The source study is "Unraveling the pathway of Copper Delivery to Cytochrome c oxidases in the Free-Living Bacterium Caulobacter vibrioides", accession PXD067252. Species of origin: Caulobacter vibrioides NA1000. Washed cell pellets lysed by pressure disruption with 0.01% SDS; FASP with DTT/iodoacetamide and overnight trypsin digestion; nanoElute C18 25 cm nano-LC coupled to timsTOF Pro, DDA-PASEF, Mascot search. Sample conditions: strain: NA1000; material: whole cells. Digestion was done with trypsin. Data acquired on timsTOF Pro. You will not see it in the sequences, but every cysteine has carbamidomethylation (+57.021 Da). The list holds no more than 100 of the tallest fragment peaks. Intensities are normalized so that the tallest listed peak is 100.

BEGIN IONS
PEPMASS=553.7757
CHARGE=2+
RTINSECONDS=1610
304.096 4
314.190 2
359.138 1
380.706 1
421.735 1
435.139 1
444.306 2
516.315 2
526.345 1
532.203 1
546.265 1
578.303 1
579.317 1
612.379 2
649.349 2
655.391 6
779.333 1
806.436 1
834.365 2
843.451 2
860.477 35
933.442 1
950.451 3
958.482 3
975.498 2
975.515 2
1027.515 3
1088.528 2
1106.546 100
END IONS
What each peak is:
304.096 b(3)
314.190 y(2)-NH3
421.735 y(7)-H2O 2+
435.139 b(4)
444.306 y(3)
526.345 y(4)-NH3
655.391 y(5)-NH3
843.451 y(7)-NH3
860.477 y(7)
958.482 y(8)-NH3
975.498 y(8)
1106.546 prec
Sequence: MDGMEVLRR
Reliability: 0.99
PTMs: none
Chemical formula: C44H79N15O14S2
Calculated mass: 1105.5372 Da
Precursor error: -0.3 ppm
Backbone bonds with an ion: 5 of 8
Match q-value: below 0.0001
Source protein: Two-component response regulator chvI (chvI, A0A0H3C437)
Order taken from the database: E5-V6, L7-R9